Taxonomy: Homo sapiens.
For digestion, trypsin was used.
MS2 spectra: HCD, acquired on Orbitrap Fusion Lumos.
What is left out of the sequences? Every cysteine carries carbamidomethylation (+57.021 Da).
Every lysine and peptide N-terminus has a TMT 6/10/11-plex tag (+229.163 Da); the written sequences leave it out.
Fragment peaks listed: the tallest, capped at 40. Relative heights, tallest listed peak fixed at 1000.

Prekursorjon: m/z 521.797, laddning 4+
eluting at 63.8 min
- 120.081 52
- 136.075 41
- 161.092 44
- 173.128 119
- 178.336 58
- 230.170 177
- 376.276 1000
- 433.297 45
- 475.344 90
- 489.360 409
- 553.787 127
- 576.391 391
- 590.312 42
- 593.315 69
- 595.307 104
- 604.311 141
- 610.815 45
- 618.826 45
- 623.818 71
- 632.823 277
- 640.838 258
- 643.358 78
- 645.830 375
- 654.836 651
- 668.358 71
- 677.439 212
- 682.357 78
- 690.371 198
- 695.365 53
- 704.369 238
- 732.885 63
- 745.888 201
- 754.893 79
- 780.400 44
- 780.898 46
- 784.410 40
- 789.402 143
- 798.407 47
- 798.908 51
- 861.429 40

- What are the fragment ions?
  - y1, 376.276
- y2, 489.360
- y3, 576.391
- y4, 677.439
- b3, 593.315
- b7^2, 553.787
- b8^2, 604.311
- b9^2, 654.836
- b10^2, 704.369
- b11^2, 754.893
- b12^2, 798.407
- b5-17, 861.429
- b8-18^2, 595.307
- b9-18^2, 645.830
- b10-18^2, 695.365
- b11-18^2, 745.888
- b12-18^2, 789.402
- immonium F, 120.081
- tag ion, 230.170
- b12^2 iso1, 798.908

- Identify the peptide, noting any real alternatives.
  SFEERVETTVTSLK
Conf.: 0.99
Competing matches: none

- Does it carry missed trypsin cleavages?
  1, after R5.